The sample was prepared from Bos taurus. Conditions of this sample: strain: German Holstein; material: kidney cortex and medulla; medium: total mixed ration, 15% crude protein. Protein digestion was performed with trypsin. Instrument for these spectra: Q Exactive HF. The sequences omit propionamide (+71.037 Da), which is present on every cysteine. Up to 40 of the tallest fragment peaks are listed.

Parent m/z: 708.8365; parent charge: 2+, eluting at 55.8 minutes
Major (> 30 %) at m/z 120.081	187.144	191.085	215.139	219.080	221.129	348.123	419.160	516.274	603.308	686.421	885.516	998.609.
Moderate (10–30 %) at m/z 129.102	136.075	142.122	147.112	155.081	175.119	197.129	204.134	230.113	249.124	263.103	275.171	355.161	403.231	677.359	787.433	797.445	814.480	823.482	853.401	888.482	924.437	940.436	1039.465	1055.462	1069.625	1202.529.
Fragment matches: none
Assignment: no peptide assigned
Observed mass: 1415.658 Da